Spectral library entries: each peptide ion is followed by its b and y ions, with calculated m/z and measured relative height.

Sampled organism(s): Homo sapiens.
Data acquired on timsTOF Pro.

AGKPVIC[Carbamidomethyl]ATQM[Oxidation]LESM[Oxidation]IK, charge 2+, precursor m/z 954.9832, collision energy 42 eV
mz:257.161 int:5293 <b3>, mz:354.214 int:2646 <b4>, mz:407.232 int:7451 <y3>, mz:453.282 int:10000 <b5>, mz:494.264 int:2157 <y4>
mz:566.366 int:8628 <b6>, mz:623.307 int:3823 <y5>, mz:726.397 int:2942 <b7>, mz:736.391 int:4902 <y6>, mz:797.434 int:8237 <b8>
mz:898.482 int:3430 <b9>, mz:1026.540 int:4412 <b10>, mz:1112.533 int:2744 <y9>, mz:1183.570 int:2744 <y10>, mz:1343.600 int:1078 <y11>
mz:1415.702 int:1960 <b13>, mz:1456.684 int:5884 <y12>

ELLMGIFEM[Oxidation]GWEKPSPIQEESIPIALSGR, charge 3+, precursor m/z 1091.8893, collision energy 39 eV
mz:243.134 int:8398 <b2>, mz:319.172 int:2400 <y3>, mz:356.218 int:6240 <b3>, mz:413.761 int:8960 <y8++>, mz:432.257 int:1600 <y4>
mz:487.258 int:7441 <b4>, mz:503.294 int:3921 <y5>, mz:544.280 int:3921 <b5>, mz:616.378 int:2080 <y6>, mz:650.349 int:5039 <y12++>
mz:657.364 int:6240 <b6>, mz:713.430 int:10000 <y7>, mz:755.417 int:4241 <y14++>, mz:804.432 int:3279 <b7>, mz:826.515 int:960 <y8>
mz:847.460 int:6079 <y16++>, mz:882.920 int:3521 <b15++>, mz:911.507 int:8159 <y17++>, mz:913.547 int:2959 <y9>, mz:931.447 int:800 <b16++>
mz:933.475 int:4160 <b8>, mz:987.989 int:4800 <b17++>, mz:1042.589 int:5361 <y10>, mz:1052.018 int:5200 <b18++>, mz:1069.068 int:5840 <y19++>
mz:1080.510 int:4561 <b9>, mz:1097.579 int:5361 <y20++>, mz:1116.539 int:5601 <b19++>, mz:1137.532 int:4561 <b10>, mz:1171.096 int:2400 <y21++>
mz:1171.632 int:5918 <y11>, mz:1181.061 int:2000 <b20++>, mz:1224.577 int:6558 <b21++>, mz:1235.618 int:4800 <y22++>, mz:1281.119 int:6958 <b22++>
mz:1299.690 int:1840 <y12>, mz:1309.152 int:5918 <y23++>, mz:1365.694 int:4160 <y24++>, mz:1386.187 int:4319 <b24++>, mz:1394.205 int:3201 <y25++>
mz:1412.774 int:2800 <y13>, mz:1452.654 int:3921 <b12>, mz:1459.725 int:4160 <y26++>, mz:1478.248 int:1680 <b26++>

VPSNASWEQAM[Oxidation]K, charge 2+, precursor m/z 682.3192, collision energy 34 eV
mz:284.160 int:10000 <b3>, mz:365.185 int:7612 <y3>, mz:398.203 int:7046 <b4>, mz:469.241 int:5112 <b5>, mz:556.273 int:3296 <b6>
mz:622.286 int:4204 <y5>, mz:808.366 int:1477 <y6>, mz:871.394 int:7612 <b8>, mz:895.398 int:7046 <y7>, mz:966.435 int:4204 <y8>
mz:1070.490 int:3865 <b10>, mz:1080.478 int:2615 <y9>, mz:1167.510 int:8979 <y10>, mz:1264.563 int:6021 <y11>

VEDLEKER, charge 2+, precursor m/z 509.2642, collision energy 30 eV
mz:229.118 int:1932 <b2>, mz:304.162 int:3220 <y2>, mz:344.145 int:7046 <b3>, mz:432.257 int:5718 <y3>, mz:457.229 int:757 <b4>
mz:561.299 int:5493 <y4>, mz:586.272 int:833 <b5>, mz:674.383 int:6362 <y5>, mz:789.410 int:10000 <y6>, mz:918.453 int:7349 <y7>

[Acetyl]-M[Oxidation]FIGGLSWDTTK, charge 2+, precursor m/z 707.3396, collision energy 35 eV
mz:248.160 int:4221 <y2>, mz:337.122 int:4888 <b2>, mz:349.208 int:3445 <y3>, mz:450.206 int:5942 <b3>, mz:464.235 int:6167 <y4>
mz:507.227 int:3389 <b4>, mz:650.314 int:3389 <y5>, mz:737.346 int:3389 <y6>, mz:764.365 int:2722 <b7>, mz:850.430 int:1555 <y7>
mz:907.452 int:3167 <y8>, mz:964.473 int:10000 <y9>, mz:1077.557 int:3279 <y10>, mz:1224.626 int:555 <y11>

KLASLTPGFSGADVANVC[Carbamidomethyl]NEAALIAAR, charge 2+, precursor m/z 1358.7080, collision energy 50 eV
mz:317.193 int:9458 <y3>, mz:513.340 int:6196 <b5>, mz:543.361 int:5220 <y5>, mz:614.387 int:10000 <b6>, mz:614.398 int:2717 <y6>
mz:685.436 int:6738 <y7>, mz:814.478 int:2717 <y8>, mz:1002.562 int:5000 <b10>, mz:1187.620 int:4890 <y11>

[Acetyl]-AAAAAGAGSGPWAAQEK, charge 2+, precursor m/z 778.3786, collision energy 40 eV
mz:256.129 int:6646 <b3>, mz:327.166 int:10000 <b4>, mz:398.203 int:8672 <b5>, mz:404.214 int:636 <y3>, mz:455.225 int:7109 <b6>
mz:475.251 int:4045 <y4>, mz:526.262 int:3699 <b7>, mz:546.288 int:4163 <y5>, mz:583.283 int:4163 <b8>, mz:670.315 int:1503 <b9>
mz:829.420 int:4104 <y7>, mz:886.442 int:3757 <y8>, mz:973.474 int:1272 <y9>, mz:1030.495 int:3584 <y10>, mz:1101.532 int:3757 <y11>
mz:1158.554 int:3989 <y12>, mz:1229.591 int:2832 <y13>, mz:1300.628 int:2600 <y14>

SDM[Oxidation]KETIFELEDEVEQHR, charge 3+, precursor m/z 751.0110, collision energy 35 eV
mz:312.178 int:2847 <y2>, mz:350.102 int:3542 <b3>, mz:399.199 int:3333 <y6++>, mz:440.236 int:3611 <y3>, mz:456.712 int:7012 <y7++>
mz:478.197 int:5000 <b4>, mz:484.723 int:7915 <b8++>, mz:521.233 int:764 <y8++>, mz:549.245 int:4792 <b9++>, mz:569.279 int:10000 <y4>
mz:577.775 int:3682 <y9++>, mz:605.787 int:3057 <b10++>, mz:607.239 int:695 <b5>, mz:642.297 int:4861 <y10++>, mz:668.347 int:6182 <y5>
mz:708.287 int:2847 <b6>, mz:715.831 int:5137 <y11++>, mz:727.821 int:2986 <b12++>, mz:772.373 int:3333 <y12++>, mz:792.343 int:7500 <b13++>
mz:797.390 int:8335 <y6>, mz:821.371 int:1666 <b7>, mz:822.897 int:695 <y13++>, mz:887.418 int:4167 <y14++>, mz:912.417 int:7012 <y7>
mz:951.466 int:2639 <y15++>, mz:968.439 int:3264 <b8>, mz:970.427 int:695 <b16++>, mz:1024.983 int:4653 <y16++>, mz:1041.460 int:4097 <y8>
mz:1082.497 int:3057 <y17++>, mz:1097.482 int:3889 <b9>, mz:1154.544 int:4443 <y9>, mz:1210.566 int:695 <b10>, mz:1283.586 int:3542 <y10>

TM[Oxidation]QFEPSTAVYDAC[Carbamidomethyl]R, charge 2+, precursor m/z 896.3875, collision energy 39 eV
mz:249.090 int:3901 <b2>, mz:377.149 int:5303 <b3>, mz:406.187 int:2622 <y3>, mz:521.214 int:1890 <y4>, mz:524.217 int:6768 <b4>
mz:653.260 int:10000 <b5>, mz:684.277 int:3538 <y5>, mz:750.313 int:1281 <b6>, mz:783.345 int:3110 <y6>, mz:837.345 int:2561 <b7>
mz:854.383 int:3840 <y7>, mz:955.430 int:3840 <y8>, mz:1009.430 int:4329 <b9>, mz:1042.462 int:671 <y9>, mz:1108.498 int:610 <b10>
mz:1139.515 int:7441 <y10>, mz:1268.558 int:2561 <y11>, mz:1271.561 int:2805 <b11>, mz:1415.626 int:3049 <y12>, mz:1543.685 int:2622 <y13>

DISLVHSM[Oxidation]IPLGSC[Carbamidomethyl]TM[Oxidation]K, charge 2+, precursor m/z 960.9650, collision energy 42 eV
mz:294.148 int:3401 <y2>, mz:316.150 int:8145 <b3>, mz:395.196 int:5156 <y3>, mz:429.234 int:5259 <b4>, mz:528.303 int:4639 <b5>
mz:555.227 int:10000 <y4>, mz:665.362 int:3298 <b6>, mz:699.280 int:6909 <y6>, mz:752.394 int:9897 <b7>, mz:899.429 int:5259 <b8>
mz:909.417 int:4331 <y8>, mz:1012.513 int:7939 <b9>, mz:1222.650 int:1134 <b11>, mz:1256.568 int:5566 <y11>, mz:1393.627 int:2681 <y12>